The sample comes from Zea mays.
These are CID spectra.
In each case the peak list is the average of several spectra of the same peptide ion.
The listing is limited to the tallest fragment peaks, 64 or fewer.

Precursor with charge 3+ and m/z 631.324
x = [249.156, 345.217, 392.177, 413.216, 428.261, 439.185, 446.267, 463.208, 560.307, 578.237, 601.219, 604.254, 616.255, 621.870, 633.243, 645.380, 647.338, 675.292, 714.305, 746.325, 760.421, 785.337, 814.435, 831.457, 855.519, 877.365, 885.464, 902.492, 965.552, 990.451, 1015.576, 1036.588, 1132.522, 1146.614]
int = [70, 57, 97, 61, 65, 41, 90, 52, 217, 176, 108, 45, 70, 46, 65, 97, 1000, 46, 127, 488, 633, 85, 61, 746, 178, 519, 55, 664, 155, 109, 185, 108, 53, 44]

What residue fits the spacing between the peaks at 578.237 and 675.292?
A gap of 97.055 fits proline (P), residue mass 97.053.

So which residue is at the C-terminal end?
Arginine (R)

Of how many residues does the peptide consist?
Residues: 18.

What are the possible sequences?
LYDADPAMLAALSNTGIR, confident

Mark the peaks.
345.217 y3 | 446.267 y4 | 560.307 y5 | 647.338 y6 | 760.421 y7 | 831.457 y8 | 902.492 y9 | 1015.576 y10 | 1146.614 y11 | 392.177 b3 | 463.208 b4 | 578.237 b5 | 675.292 b6 | 746.325 b7 | 877.365 b8 | 990.451 b9 | 1132.522 b11 | 428.261 y4-H2O | 814.435 y8-NH3 | 885.464 y9-NH3 | 249.156 a2 | 413.216 PAML internal

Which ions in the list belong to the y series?
y3, y4, y5, y6, y7, y8, y9, y10 and y11.